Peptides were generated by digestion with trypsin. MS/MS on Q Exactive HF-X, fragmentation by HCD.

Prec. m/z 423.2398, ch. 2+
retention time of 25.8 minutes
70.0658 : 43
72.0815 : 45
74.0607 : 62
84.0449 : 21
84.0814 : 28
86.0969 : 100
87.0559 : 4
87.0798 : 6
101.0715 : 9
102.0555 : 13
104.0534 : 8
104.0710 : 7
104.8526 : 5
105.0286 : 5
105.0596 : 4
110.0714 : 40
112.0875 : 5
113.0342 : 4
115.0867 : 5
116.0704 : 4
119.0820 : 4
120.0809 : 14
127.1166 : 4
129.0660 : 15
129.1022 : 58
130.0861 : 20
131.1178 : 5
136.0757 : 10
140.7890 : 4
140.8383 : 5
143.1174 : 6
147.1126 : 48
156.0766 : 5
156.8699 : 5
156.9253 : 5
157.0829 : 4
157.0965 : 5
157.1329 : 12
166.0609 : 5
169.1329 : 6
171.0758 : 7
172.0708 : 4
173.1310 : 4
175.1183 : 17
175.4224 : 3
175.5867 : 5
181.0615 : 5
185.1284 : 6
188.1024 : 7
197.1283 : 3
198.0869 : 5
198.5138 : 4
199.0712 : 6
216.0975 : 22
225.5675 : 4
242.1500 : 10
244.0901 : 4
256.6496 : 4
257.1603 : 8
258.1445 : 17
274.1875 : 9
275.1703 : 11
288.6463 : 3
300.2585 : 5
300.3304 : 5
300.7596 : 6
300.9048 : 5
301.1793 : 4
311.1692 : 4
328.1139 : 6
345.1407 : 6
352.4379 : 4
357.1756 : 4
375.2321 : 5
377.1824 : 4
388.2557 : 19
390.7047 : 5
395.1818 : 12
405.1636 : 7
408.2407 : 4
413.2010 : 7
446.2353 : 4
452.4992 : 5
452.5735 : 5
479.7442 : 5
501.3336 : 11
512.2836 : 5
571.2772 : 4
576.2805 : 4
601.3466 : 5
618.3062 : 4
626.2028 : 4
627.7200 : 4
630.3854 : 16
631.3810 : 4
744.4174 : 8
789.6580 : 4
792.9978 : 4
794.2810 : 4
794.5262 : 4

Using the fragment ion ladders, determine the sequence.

The neutral mass of the precursor (m/z 423.2398, 2+) is 844.465 Da.

y ladder from the C-terminus, baseline water + proton = 19.018:
y1 147.1126: +128.0948 = K
y2 275.1703: +128.0577 = Q
y3 388.2557: +113.0854 = L/I
y4 501.3336: +113.0779 = L/I
y5 630.3854: +129.0518 = E
y6 744.4174: +114.0320 = N
Interval from the last y ion to the full peptide (MH+): 101.05 = T

Here is the b series, read from the N-terminus and starting from a proton (1.007):
b2 216.0975: +215.0902 = a gap that could be N + T, or Q + S
b3 345.1407: +129.0432 = E

Match = TNELLQK, mass (calc.) = 844.465 Da. The steps do not tell L from I, so the letters chosen there are not shown by the ladders.

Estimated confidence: very high
Ion assignments:
a1 74.0607
Imm-E-H2O 84.0449
Imm-K-NH3 84.0814
Imm-L/I 86.0969
Imm-N 87.0559
Imm-Q 101.0715
Imm-E 102.0555
y1-H2O 129.1022
y1-NH3 130.0861
y1 147.1126
a2 188.1024
b2-H2O 198.0869
b2-NH3 199.0712
b2 216.0975
y2-H2O 257.1603
y2-NH3 258.1445
y2 275.1703
b3-NH3 328.1139
b3 345.1407
internal NEL 357.1756
y3 388.2557
y4 501.3336
y5 630.3854
y6 744.4174